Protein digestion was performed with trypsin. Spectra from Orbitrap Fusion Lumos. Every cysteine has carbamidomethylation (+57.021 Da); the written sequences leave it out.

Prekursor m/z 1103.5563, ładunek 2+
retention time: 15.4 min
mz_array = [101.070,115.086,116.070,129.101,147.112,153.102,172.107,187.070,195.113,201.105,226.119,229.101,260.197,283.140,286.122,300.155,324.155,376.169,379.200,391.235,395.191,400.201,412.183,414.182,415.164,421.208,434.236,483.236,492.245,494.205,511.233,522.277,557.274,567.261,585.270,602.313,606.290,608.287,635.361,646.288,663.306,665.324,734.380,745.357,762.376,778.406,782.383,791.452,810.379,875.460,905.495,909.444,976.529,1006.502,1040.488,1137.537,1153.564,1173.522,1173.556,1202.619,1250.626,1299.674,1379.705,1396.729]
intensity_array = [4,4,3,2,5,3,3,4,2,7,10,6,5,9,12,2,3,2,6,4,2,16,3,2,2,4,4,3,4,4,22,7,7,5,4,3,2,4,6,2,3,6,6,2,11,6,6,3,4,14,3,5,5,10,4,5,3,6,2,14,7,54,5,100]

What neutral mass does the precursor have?
(m/z − 1.00728) × 2 = 2205.098 Da.

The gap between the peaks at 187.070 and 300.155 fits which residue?
The observed gap, 113.085, agrees with the residue mass of leucine or isoleucine (L/I), 113.084.

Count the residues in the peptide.
The peptide has 21 residues.

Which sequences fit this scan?
EGLPMGPQPPPEANGVIMMLK
Estimated probability: 99%
Lower-ranked matches: -

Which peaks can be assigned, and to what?
147.112 is y1 +K | 260.197 is y2 +L | 391.235 is y3 +M | 522.277 is y4 +M | 635.361 is y5 +I | 791.452 is y7 +GV | 905.495 is y8 +N | 976.529 is y9 +A | 1202.619 is y11 +PE | 1299.674 is y12 +P | 1396.729 is y13 +P | 187.070 is b2 +EG | 300.155 is b3 +L | 585.270 is b6 +PMG | 810.379 is b8 +PQ | 129.101 is y1-H2O | 1379.705 is y13-NH3 | 379.200 is b4-H2O | 567.261 is b6-H2O | 557.274 is a6 | 782.383 is a8 | 195.113 is int(PP) | 201.105 is int(PM-CO) | 226.119 is int(PQ) | 229.101 is int(PM) | 283.140 is int(GPQ) | 286.122 is int(PMG) | 324.155 is int(PPE) | 376.169 is int(IMM) | 395.191 is int(PPEA) | 412.183 is int(PEAN) | 414.182 is int(MGPQ) | 421.208 is int(PPPE) | 492.245 is int(PPPEA) | 511.233 is int(PMGPQ) | 606.290 is int(PPPEAN) | 608.287 is int(PMGPQP) | 101.070 is immonium Q

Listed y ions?
y1, y2, y3, y4, y5, y7, y8, y9, y11, y12 and y13.

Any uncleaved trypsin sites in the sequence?
No missed cleavages.

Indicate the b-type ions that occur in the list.
b2, b3, b6 and b8.